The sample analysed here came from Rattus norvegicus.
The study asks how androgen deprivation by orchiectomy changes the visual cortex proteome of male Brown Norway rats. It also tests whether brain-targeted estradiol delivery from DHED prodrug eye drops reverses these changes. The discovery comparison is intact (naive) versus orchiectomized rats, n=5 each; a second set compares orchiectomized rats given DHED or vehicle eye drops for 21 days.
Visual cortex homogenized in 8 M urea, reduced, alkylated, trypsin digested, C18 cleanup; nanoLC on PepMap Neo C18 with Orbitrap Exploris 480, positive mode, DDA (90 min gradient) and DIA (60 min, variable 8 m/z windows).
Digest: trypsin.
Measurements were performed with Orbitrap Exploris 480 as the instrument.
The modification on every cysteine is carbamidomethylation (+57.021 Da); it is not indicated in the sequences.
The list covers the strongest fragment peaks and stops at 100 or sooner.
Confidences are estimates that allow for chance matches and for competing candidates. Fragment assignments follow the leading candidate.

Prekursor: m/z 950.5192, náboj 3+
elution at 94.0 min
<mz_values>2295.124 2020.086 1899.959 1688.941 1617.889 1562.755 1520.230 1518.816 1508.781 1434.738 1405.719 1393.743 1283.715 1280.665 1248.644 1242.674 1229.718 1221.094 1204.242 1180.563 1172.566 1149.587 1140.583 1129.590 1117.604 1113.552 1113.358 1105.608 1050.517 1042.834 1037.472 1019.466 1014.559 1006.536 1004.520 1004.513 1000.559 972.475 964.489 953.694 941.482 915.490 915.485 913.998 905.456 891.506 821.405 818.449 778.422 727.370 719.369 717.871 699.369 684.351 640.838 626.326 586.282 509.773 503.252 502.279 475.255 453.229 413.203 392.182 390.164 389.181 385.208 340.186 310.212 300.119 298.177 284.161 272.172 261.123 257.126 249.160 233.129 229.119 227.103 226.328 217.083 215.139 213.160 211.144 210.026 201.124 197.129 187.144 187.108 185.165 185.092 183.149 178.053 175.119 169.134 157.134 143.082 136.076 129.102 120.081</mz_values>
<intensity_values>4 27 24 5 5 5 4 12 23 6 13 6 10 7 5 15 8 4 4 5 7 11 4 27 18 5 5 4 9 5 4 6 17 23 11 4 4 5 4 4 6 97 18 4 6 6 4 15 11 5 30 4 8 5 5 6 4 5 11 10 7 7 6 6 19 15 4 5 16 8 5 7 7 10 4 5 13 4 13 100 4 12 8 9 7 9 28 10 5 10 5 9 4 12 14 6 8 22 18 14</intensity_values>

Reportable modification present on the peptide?
Modifications to report: none.

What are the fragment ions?
mz,ion
136.076,immonium Y
175.119,y1
187.144,a2
197.129,b2-H2O
215.139,b2
284.161,internal PVS
310.212,b3-H2O
340.186,internal LPE
390.164,internal PEY
392.182,internal YID
413.203,internal PVSE
502.279,internal PPHAV
503.252,internal LPEY
699.369,b6-H2O
719.369,y6
915.490,y8
1014.559,y9
1129.590,y10
1242.674,y11
1405.719,y12
1518.816,y13
1617.889,y14
1688.941,y15
2020.086,y18

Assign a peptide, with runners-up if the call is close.
LTLPEYLPPHAVIYIDVPVSEIQSR
Reliability: very strong, 99%
Could also be: n/a

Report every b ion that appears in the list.
b2.

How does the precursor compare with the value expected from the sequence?
Theoretical m/z 950.5198; mass error -0.6 ppm.

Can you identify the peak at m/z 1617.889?
The peak at m/z 1617.889 comes from y14, that is, the last 14 residues (VIYIDVPVSEIQSR), charge 1+.

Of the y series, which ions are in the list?
y1, y6, y8, y9, y10, y11, y12, y13, y14, y15 and y18.